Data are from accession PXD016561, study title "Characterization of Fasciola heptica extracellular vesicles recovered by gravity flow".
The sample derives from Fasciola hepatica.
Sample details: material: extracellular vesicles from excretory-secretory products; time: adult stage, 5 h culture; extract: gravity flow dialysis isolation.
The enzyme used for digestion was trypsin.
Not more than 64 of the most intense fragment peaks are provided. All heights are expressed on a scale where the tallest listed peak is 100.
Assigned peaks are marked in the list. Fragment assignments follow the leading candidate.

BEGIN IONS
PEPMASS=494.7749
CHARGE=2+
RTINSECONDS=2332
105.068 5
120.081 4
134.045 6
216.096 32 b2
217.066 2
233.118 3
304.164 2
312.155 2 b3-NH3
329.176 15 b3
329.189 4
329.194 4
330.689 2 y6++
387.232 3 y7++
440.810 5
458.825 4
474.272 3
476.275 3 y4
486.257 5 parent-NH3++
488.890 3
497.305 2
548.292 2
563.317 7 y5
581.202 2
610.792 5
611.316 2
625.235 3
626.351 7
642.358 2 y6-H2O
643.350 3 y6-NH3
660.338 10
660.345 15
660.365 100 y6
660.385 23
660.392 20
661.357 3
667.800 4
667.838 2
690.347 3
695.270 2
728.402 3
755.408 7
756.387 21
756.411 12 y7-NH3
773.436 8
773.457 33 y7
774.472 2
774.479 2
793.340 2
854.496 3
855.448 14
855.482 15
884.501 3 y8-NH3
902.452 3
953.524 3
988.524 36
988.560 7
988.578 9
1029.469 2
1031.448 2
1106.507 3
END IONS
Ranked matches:
1. SQLPSSTLR, probability 98%
Modifications: none
Formula: C41H73N13O15
Theoretical neutral mass: 987.5349 Da
Mass error: +0.3 ppm
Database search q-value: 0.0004
Neutral mass: 987.535 Da